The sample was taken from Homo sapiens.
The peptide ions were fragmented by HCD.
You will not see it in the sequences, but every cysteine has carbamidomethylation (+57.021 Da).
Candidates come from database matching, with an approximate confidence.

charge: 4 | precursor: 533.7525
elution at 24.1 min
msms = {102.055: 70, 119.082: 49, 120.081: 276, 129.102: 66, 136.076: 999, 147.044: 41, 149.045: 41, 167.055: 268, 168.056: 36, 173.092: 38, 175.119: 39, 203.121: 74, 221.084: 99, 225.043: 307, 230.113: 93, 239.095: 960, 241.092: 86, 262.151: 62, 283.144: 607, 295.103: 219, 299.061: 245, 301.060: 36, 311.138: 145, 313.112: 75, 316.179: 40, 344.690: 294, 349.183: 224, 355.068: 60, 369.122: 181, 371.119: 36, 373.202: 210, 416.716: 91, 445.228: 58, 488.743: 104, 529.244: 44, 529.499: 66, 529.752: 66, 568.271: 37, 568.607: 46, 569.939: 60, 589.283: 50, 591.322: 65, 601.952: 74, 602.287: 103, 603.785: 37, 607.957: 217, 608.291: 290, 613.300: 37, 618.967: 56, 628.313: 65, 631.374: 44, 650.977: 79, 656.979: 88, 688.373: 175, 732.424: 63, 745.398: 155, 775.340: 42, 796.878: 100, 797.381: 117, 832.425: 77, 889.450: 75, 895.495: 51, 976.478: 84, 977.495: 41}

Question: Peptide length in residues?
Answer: 19 amino acid residues.

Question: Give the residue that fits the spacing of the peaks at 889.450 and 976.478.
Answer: The gap is 87.028, which matches serine (S), residue mass 87.032.

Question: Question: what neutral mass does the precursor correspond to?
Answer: Evaluating 4 × (m/z − 1.00728) gives 2130.981 Da.

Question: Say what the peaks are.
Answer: immonium E = 102.06, immonium F = 120.08, immonium Y = 136.08, int TQ = 230.11, a2+ = 283.14, b2+ = 311.14, y6++ = 344.69, y7++ = 373.20, y8++ = 416.72, y9++ = 445.23, y10++ = 488.74, precursor-H2O++++ = 529.24, precursor-NH3++++ = 529.50, precursor-NH3++++ iso1 = 529.75, y5+ = 591.32, y12++ = 603.79, y17+++ = 607.96, y17+++ iso1 = 608.29, y18+++ = 656.98, y6+ = 688.37, y7+ = 745.40, y15++ = 796.88, b6+ = 797.38, y8+ = 832.43, y9+ = 889.45, y10+ = 976.48

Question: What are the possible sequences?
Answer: YFTQKEETESGSGPKSSRN, 99%

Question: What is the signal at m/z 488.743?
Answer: You are looking at y10++ at m/z 488.743, which corresponds to the last 10 residues (SGSGPKSSRN), charge 2+.

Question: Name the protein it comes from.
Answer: Neuronal acetylcholine receptor subunit alpha-5 (CHRNA5, P30532), residues 373 to 391.

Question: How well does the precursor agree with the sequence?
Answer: Theoretical m/z = 533.7527, thus error = -0.4 ppm.

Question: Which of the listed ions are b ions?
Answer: b2 and b6.